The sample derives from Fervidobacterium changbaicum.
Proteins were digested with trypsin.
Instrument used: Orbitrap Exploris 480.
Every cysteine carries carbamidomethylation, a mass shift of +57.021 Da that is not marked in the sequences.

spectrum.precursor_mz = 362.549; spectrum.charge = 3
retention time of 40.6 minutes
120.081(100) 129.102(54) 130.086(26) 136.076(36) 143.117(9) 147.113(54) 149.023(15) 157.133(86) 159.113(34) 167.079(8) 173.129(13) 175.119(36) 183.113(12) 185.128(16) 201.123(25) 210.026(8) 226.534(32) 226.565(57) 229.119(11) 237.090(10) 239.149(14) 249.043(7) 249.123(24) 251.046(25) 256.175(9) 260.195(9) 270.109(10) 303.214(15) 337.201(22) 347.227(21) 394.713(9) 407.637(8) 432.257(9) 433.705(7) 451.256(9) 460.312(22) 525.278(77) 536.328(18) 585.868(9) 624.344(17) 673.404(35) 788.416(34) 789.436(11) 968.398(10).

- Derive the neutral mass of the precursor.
  Multiplying (m/z − 1.00728) by 3 gives a neutral mass of 1084.625 Da.

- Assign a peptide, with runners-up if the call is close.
  AILDGALEKR, probability 0.99

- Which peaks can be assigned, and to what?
  a2	157.133
y1	175.119
y6	673.404
y7	788.416
y6(2+)	337.201
b2	185.128
y2	303.214
y7(2+)	394.713
y8(2+)	451.256
y3	432.257

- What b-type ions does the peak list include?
  b2.

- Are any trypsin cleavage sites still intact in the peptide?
  Yes: after K9 (1 in all).